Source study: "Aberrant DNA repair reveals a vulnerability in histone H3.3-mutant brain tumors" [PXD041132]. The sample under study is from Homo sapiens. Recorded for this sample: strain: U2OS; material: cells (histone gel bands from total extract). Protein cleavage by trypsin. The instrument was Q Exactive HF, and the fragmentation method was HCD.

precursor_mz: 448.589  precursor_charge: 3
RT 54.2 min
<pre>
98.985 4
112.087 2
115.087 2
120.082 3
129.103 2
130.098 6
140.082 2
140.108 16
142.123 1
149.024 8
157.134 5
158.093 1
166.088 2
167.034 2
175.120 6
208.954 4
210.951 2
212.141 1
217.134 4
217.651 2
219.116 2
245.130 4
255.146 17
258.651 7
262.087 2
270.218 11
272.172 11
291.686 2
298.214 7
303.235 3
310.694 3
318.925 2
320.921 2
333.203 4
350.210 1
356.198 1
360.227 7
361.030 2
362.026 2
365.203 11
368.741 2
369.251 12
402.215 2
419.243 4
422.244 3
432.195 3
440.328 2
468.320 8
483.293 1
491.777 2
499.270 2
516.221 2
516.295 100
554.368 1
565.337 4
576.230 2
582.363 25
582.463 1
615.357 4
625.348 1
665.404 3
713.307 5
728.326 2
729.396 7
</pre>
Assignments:
516.295: y4+
582.363: b5+
255.146: y2-NH3+
369.251: b3+
365.203: b6++
272.172: y2+
270.218: a2+
468.320: b4+
729.396: b6+
258.651: y4++
298.214: b2+
175.120: y1+
157.134: a1+
419.243: y3+
615.357: y5+
217.134: PF-CO internal
565.337: b5-NH3+
245.130: PF internal
120.082: immonium F
665.404: b6-CH4SO+
432.195: AVNM(+15.99) internal
499.270: y4-NH3+
291.686: b5++
402.215: y3-NH3+
262.087: NM(+15.99) internal
112.087: immonium R-NH3
440.328: a4+
554.368: a5+
356.198: b6-H2O++
158.093: y1-NH3+
Proposed sequence: K(+56.03)LAVNM(+15.99)VPFPR
Probability: 55%
Runners-up: (+56.03)-KLAVNM(+15.99)VPFPR 30%